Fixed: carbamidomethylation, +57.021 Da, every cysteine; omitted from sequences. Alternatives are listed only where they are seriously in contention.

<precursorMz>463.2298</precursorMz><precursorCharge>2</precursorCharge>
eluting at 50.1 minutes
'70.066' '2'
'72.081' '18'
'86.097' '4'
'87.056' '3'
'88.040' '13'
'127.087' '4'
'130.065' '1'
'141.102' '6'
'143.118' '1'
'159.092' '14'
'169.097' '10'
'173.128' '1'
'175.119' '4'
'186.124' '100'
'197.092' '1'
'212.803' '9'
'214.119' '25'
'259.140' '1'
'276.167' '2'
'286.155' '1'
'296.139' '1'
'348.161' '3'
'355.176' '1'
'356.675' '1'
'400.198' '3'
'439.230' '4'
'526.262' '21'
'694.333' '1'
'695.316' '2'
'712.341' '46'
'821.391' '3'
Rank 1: NVWSYTR (99%)
Error: -0.3 ppm | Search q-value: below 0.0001 | Source protein: 40S ribosomal protein S21 (CNAG_01300, J9VK51) | Position in protein: 81-87 | Organism: Cryptococcus neoformans | Residues whose order the peaks leave open: N1-V2
Assigned peaks: a2 (186.124) | y5 (712.341) | b2 (214.119) | y4 (526.262) | immonium V (72.081) | immonium W (159.092) | y3 (439.230) | y1 (175.119) | b3 (400.198) | y5-NH3²⁺ (348.161) | a1 (87.056) | y2 (276.167) | y5-NH3 (695.316) | b2-NH3 (197.092) | y5²⁺ (356.675) | y5-H2O (694.333) | int. VW (286.155) | y2-NH3 (259.140)

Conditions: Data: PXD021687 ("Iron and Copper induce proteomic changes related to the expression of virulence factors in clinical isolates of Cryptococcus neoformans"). Taxon: Cryptococcus neoformans VNI. Cells were broken by bead beating in lysis buffer and the cytoplasmic extract was cleaned on a concentrator gel. Proteins were reduced, alkylated and digested in-gel with trypsin. Label-free nanoLC-MS/MS was run on an EASY-nLC1000 with a Q Exactive HF. Recorded for this sample: strain: clinical isolate 2807 (VNI); material: cytoplasmic protein extract of yeast cells; medium: minimal medium. Protein digestion was performed with trypsin. The spectra were recorded on Q Exactive HF.